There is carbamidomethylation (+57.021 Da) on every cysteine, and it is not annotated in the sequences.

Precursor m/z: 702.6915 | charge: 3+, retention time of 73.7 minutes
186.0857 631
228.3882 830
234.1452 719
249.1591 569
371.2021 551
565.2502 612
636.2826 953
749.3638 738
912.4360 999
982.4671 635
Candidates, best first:
  IGEPTDIANAVLYLASDESK	90%
Modifications: none
Calculated monoisotopic mass: 2105.0528 Da
Precursor error: -0.1 ppm
Intensity explained: 73%
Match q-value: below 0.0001
Protein's organism: Caulobacter vibrioides
Order not fixed by the main ion series: I1-A10, V11-L12, S16-E18, S19-K20
Assigned peaks: y_2 +SK (234.1452); y_5 +SDE (565.2502); y_6 +A (636.2826); y_7 +L (749.3638); y_8 +Y (912.4360); b_10 (982.4671); internal AN (186.0857)

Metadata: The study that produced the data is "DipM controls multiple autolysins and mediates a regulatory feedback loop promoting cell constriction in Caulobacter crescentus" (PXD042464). The sample originates from Caulobacter vibrioides. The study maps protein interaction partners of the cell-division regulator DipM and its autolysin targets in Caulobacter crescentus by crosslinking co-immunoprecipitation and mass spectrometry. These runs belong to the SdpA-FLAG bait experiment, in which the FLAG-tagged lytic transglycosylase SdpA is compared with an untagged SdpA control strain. The digestion used trypsin. Setup: Q Exactive Plus, HCD.